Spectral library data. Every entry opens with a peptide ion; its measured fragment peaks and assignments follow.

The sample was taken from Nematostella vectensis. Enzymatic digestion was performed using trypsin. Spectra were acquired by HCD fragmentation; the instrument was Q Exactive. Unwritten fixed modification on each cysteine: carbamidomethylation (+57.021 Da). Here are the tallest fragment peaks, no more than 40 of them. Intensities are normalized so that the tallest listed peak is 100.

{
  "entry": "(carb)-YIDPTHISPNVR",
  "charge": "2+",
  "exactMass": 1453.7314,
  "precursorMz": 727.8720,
  "x": [110.071, 120.081, 127.087, 129.102, 136.076, 155.082, 159.092, 175.119, 179.082, 207.076, 227.103, 249.160, 256.166, 320.160, 359.193, 392.182, 411.732, 445.236, 462.259, 485.285, 501.776, 510.783, 529.314, 531.306, 568.296, 572.315, 624.837, 685.395, 706.370, 711.343, 719.361, 733.364, 822.457, 834.409, 913.451, 923.505, 1013.521, 1020.557, 1053.571, 1135.587],
  "height": [23, 42, 9, 24, 25, 10, 11, 27, 25, 42, 14, 16, 9, 12, 13, 19, 41, 11, 12, 20, 9, 100, 10, 19, 40, 67, 15, 47, 75, 28, 20, 11, 22, 14, 9, 11, 9, 49, 18, 17],
  "ion": ["imm. H", "", "", "", "imm. Y", "", "", "y1", "a1", "b1", "", "", "", "b2", "", "", "y7^2+", "", "y8^2+", "y4", "y9-H2O^2+", "y9^2+", "", "", "y10^2+", "y5", "y11^2+", "y6", "", "", "p-NH3^2+", "", "y7", "", "", "y8", "", "y9", "", "y10"]
}
Confidence: 0.90

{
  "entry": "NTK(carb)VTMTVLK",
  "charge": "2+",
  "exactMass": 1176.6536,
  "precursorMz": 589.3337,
  "x": [84.045, 84.081, 86.097, 87.056, 88.040, 97.935, 101.071, 127.087, 129.102, 130.086, 136.076, 143.081, 144.113, 147.113, 171.076, 185.165, 188.103, 213.161, 216.097, 260.198, 265.118, 352.161, 359.264, 370.171, 387.199, 415.201, 558.825, 559.323, 567.830, 572.308, 591.354, 692.398, 790.387, 791.471, 801.454, 887.494, 945.538, 962.570, 1000.545, 1049.515],
  "height": [12, 97, 75, 10, 11, 11, 8, 68, 100, 11, 34, 32, 20, 55, 28, 30, 55, 10, 46, 41, 8, 18, 10, 8, 28, 8, 10, 25, 27, 10, 18, 89, 9, 94, 10, 8, 30, 10, 9, 9],
  "ion": ["", "imm. K-NH3", "imm. L/I", "a1", "", "", "", "", "y1-H2O", "y1-NH3", "", "", "", "y1", "", "int. VL-CO", "a2", "int. VL", "b2", "y2", "", "", "y3", "b3-NH3", "b3", "", "", "", "", "", "y5", "y6", "", "y7", "", "", "y8-NH3", "y8", "", ""]
}
Confidence: 0.90

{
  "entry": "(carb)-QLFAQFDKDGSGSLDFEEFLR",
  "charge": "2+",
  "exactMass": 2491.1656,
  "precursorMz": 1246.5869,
  "x": [172.072, 175.119, 253.009, 285.156, 415.195, 432.223, 435.272, 503.264, 528.323, 564.319, 800.386, 840.423, 1004.522, 1030.976, 1031.462, 1104.512, 1119.578, 1136.539, 1161.055, 1195.130, 1195.613, 1203.643, 1212.598, 1216.079, 1216.571, 1225.093, 1229.671, 1230.648, 1237.613, 1238.087, 1239.060, 1356.641, 1471.673, 1599.765, 1652.749, 1714.758, 1715.801, 1861.849, 1990.945, 2060.955],
  "height": [27, 16, 9, 44, 8, 37, 7, 21, 19, 8, 6, 49, 17, 19, 12, 15, 46, 8, 27, 13, 8, 17, 18, 5, 48, 49, 56, 100, 11, 58, 14, 52, 26, 19, 6, 12, 21, 19, 6, 7],
  "ion": ["b1", "y1", "", "b2", "b3-NH3", "b3", "y3", "b4", "", "y4", "y14^2+", "y6", "", "y18^2+", "", "y19^2+", "", "b9", "y20^2+", "", "", "", "y10", "", "", "", "", "", "", "p-NH3^2+", "", "y12", "y13", "y14", "b15", "", "", "y16", "", "y18"]
}
Confidence: 0.90